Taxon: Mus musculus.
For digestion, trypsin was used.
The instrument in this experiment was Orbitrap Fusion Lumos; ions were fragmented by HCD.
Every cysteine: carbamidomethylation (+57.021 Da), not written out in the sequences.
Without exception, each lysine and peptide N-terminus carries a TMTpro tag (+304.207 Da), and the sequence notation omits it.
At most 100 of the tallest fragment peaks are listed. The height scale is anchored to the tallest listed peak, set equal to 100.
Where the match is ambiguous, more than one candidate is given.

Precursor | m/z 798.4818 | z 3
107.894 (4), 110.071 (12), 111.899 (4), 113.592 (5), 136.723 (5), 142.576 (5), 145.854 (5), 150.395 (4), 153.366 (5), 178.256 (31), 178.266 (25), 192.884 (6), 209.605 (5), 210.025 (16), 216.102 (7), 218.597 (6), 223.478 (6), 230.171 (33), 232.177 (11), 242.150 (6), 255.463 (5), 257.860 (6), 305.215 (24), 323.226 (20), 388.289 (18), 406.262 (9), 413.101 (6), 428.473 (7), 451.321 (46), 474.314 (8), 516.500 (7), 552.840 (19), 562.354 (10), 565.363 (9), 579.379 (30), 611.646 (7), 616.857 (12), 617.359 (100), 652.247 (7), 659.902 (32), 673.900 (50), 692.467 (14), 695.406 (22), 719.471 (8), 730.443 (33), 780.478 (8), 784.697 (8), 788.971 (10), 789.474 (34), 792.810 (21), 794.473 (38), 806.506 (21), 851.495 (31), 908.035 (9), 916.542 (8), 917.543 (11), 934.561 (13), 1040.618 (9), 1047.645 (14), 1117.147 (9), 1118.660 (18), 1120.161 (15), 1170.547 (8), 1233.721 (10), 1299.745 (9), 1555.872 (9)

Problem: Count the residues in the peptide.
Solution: Residues: 12.

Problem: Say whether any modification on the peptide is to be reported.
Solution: No modification to report.

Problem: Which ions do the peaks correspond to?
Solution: 451.321 is y1 +K | 579.379 is y2 +Q | 692.467 is y3 +L | 806.506 is y4 +N | 934.561 is y5 +Q | 1047.645 is y6 +L | 1555.872 is y10 | 406.262 is b1 +T | 552.840 is b4(2+) +KHE | 1233.721 is b5 +E | 617.359 is b5(2+) | 673.900 is b6(2+) +I | 730.443 is b7(2+) +L | 794.473 is b8(2+) +Q | 851.495 is b9(2+) +N | 908.035 is b10(2+) +L | 562.354 is y2-NH3 | 789.474 is y4-NH3 | 917.543 is y5-NH3 | 792.810 is p-NH3(3+) | 242.150 is LQ internal | 110.071 is imm H | 305.215 is cleaved tag

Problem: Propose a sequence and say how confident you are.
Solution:
1. TKHEEILQNLQK (near certain)